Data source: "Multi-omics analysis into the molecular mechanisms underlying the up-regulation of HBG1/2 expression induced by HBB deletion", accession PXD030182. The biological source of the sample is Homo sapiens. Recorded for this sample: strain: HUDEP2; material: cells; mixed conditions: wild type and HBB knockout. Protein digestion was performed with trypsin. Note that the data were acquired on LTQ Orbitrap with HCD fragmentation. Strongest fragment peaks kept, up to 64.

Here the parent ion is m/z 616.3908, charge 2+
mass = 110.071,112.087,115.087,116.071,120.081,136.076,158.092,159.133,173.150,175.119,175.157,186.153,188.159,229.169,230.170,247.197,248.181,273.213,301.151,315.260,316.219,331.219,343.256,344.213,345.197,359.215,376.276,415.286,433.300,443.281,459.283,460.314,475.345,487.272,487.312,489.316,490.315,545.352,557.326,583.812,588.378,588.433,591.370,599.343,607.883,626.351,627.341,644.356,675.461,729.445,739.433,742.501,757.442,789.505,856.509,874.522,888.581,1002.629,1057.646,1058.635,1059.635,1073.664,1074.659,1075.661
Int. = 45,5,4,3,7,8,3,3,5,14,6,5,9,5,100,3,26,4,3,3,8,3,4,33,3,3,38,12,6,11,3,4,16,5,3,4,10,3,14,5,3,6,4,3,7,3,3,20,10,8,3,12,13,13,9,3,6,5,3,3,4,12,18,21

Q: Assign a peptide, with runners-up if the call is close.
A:
* (+229.16)-NVNSIVK(+229.16) (99%)

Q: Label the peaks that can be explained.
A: 376.276: y1; 475.345: y2; 588.433: y3; 675.461: y4; 789.505: y5; 888.581: y6; 344.213: b1; 443.281: b2; 557.326: b3; 644.356: b4; 757.442: b5; 856.509: b6; 626.351: b4-H2O; 739.433: b5-H2O; 316.219: a1; 415.286: a2; 729.445: a5; 607.883: parent-NH3++; 301.151: internal-VNS; 230.170: whole tag

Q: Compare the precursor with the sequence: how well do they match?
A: The expected m/z is 616.3924, making the error -2.5 ppm.

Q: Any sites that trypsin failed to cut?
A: No, none.